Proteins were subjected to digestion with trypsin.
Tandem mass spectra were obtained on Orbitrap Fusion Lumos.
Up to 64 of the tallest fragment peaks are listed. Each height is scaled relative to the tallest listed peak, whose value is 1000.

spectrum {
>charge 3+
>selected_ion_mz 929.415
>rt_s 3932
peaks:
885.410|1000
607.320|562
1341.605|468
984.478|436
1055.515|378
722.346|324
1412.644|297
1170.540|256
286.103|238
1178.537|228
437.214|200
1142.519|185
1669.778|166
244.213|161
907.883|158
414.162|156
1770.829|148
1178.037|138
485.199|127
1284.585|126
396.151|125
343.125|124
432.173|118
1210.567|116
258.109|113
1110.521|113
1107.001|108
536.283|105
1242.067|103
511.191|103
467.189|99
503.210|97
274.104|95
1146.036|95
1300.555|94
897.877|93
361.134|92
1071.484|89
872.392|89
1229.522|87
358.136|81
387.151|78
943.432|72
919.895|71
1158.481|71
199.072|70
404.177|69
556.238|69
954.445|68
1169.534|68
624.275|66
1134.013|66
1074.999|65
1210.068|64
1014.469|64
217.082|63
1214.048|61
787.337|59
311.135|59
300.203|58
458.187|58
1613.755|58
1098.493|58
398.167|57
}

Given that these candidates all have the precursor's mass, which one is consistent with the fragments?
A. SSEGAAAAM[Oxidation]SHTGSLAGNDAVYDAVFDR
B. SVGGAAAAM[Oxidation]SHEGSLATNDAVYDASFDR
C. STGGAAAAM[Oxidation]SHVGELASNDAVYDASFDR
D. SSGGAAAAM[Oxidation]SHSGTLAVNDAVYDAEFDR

Choice A (SSEGAAAAM[Oxidation]SHTGSLAGNDAVYDAVFDR). A count of matched b and y ions gives 22 for A, 4 for B, 2 for C and 5 for D.

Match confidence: 0.98
Peaks accounted for:
internal SE-H2O: 199.07
internal SE: 217.08
internal EGA: 258.11
internal SEG: 274.10
b3-H2O: 286.10
b4-H2O: 343.13
internal AGND: 358.14
b4: 361.13
a5: 404.18
b5-H2O: 414.16
b5: 432.17
y3: 437.21
b6-H2O: 485.20
b6: 503.21
y4: 536.28
b7-H2O: 556.24
y5: 607.32
y6: 722.35
y7: 885.41
y18++: 954.45
y8: 984.48
y9: 1055.52
y20++: 1071.48
y21-CH4SO++: 1075.00
y21-NH3++: 1098.49
y21++: 1107.00
y22-CH4SO++: 1110.52
y22-NH3++: 1134.01
y22++: 1142.52
y23-CH4SO++: 1146.04
y23-NH3++: 1169.53
y10: 1170.54
y23++: 1178.04
y23++ 13C: 1178.54
y25-CH4SO++: 1210.07
y25-CH4SO++ 13C: 1210.57
y25++: 1242.07
y11: 1284.59
y12: 1341.61
y13: 1412.64
y16: 1669.78
y17: 1770.83